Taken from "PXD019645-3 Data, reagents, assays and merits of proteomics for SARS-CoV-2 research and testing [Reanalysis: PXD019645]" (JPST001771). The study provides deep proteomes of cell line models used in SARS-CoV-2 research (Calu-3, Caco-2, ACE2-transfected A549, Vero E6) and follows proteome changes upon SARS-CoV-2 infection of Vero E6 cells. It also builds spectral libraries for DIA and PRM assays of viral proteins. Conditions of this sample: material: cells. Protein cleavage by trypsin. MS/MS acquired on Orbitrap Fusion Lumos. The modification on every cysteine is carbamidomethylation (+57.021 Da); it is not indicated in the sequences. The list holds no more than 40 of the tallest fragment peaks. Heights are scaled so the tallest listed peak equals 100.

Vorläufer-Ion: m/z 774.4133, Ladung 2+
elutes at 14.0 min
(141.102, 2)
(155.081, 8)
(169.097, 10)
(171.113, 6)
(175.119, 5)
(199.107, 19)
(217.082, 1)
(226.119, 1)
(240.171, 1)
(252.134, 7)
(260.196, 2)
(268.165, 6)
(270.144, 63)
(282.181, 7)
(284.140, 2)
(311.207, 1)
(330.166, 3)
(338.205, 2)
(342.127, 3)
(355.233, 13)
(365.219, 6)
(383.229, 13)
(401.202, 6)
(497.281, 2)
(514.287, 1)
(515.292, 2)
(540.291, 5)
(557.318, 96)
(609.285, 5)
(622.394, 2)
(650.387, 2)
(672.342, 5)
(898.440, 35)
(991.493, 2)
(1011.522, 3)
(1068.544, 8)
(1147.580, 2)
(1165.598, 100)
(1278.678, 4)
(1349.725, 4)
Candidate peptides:
1) TPALPGLPEDPWVR	firm
Molecular formula: C72H110N18O20; Calculated mass: 1546.8144 Da; Error: -1.5 ppm; Intensity explained: 94%; Bond coverage: 9 of 13; Measured neutral mass: 1546.812 Da; Stretches of unproven order: T1-P2, P8-E9, P11-V13
Fragment annotation:
175.119	y1+
557.318	y4+
672.342	y5+
898.440	y7+
1011.522	y8+
1068.544	y9+
1165.598	y10+
1278.678	y11+
1349.725	y12+
199.107	b2+
270.144	b3+
383.229	b4+
650.387	b7+
540.291	y4-NH3+
1147.580	y10-H2O+
252.134	b3-H2O+
365.219	b4-H2O+
171.113	a2+
355.233	a4+
622.394	a7+
141.102	PA-CO internal
155.081	PG internal
169.097	PA internal
268.165	LPG internal
282.181	PAL internal
284.140	PW internal
342.127	PED internal
609.285	PGLPED internal